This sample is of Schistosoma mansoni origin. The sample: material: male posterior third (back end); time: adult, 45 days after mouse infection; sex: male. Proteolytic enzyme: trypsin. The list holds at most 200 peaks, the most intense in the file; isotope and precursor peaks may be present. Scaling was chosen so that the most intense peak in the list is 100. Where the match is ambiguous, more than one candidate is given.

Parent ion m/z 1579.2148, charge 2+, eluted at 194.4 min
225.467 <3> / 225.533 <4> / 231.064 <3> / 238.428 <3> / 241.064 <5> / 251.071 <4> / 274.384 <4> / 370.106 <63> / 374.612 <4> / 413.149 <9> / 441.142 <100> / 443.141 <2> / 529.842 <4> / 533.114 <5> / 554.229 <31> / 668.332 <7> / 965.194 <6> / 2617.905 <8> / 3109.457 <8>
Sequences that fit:
  C(pyrocam)PEALFQPSFLGM(ox)EASGIHETTYNSIMK | very low
  C(pyrocam)PEALFQPSFLGMEASGIHETTYNSIM(ox)K | very low
  C(pyrocam)PEALFQP(ox)SFLGMEASGIHETTYNSIMK | very low
Positional isomers that this scan does not fully resolve.
Precursor neutral mass: 3156.415 Da
Identified fragments under the best match: b2 = 241.064 | b3 = 370.106 | a4 = 413.149 | b4 = 441.142 | b5 = 554.229